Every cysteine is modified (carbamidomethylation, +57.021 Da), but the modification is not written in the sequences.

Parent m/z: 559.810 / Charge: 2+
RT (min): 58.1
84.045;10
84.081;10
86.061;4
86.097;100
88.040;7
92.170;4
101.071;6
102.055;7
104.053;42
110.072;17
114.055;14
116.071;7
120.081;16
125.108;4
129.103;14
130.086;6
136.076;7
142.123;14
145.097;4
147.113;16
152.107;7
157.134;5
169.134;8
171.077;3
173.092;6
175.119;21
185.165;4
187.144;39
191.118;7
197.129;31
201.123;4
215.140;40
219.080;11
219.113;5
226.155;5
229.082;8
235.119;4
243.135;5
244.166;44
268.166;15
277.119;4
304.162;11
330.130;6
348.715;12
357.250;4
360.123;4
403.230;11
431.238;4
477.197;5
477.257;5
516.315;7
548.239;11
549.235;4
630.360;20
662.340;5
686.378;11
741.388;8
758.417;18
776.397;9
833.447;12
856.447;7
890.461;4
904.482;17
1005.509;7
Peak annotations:
84.045: Imm-E-H2O
84.081: Imm-K-NH3
86.097: Imm-L/I
102.055: Imm-E
120.081: Imm-F
129.103: y1-H2O
130.086: y1-NH3
145.097: int(TA-CO)
147.113: y1
173.092: int(TA)
187.144: a2
191.118: int(AF-CO)
197.129: b2-H2O
215.140: b2
219.113: int(AF)
226.155: y2-H2O
244.166: y2
268.166: b3-H2O
277.119: int(FE)
330.130: int(EEA)
357.250: y3
477.197: int(AFEE)
686.378: y6
833.447: y7
904.482: y8
Hits:
1. LTAFEEAIPK (prob. 0.99)
Modifications: none
Explained intensity: 55%
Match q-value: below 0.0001

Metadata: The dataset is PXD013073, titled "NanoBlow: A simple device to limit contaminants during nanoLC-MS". In terms of species, the sample is from Mus musculus. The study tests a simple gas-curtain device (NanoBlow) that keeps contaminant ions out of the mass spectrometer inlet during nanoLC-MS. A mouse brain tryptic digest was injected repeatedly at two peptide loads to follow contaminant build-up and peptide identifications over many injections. Recorded for this sample: material: brain tryptic digest; dose: 100 ng peptide injected. Digestion was done with trypsin. The spectra come from Q Exactive, and fragmentation was by HCD.